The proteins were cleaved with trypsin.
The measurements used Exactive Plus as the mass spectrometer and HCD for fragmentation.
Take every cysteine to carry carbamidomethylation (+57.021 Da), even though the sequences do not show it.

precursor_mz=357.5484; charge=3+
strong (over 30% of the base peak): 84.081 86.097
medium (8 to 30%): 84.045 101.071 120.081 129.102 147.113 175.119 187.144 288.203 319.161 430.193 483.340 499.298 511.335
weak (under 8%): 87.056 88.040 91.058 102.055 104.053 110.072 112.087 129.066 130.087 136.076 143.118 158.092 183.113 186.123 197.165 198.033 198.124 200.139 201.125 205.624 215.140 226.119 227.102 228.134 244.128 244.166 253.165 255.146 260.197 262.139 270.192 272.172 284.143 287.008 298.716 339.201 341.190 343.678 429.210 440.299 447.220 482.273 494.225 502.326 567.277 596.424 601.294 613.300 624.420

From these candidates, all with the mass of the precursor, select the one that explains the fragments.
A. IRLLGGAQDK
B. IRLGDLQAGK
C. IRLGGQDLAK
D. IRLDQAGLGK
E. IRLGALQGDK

It's E: IRLGALQGDK.

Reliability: high
Assignments:
m/z 147.113: y1
m/z 262.139: y2
m/z 319.161: y3
m/z 447.220: y4
m/z 270.192: b2
m/z 440.299: b4
m/z 511.335: b5
m/z 624.420: b6
m/z 129.102: y1-H2O
m/z 130.087: y1-NH3
m/z 244.128: y2-H2O
m/z 429.210: y4-H2O
m/z 430.193: y4-NH3
m/z 253.165: b2-NH3
m/z 483.340: a5
m/z 596.424: a6
m/z 84.045: immonium Q-NH3
m/z 84.081: immonium K-NH3
m/z 86.097: immonium L/I
m/z 88.040: immonium D
m/z 101.071: immonium Q
m/z 112.087: immonium R-NH3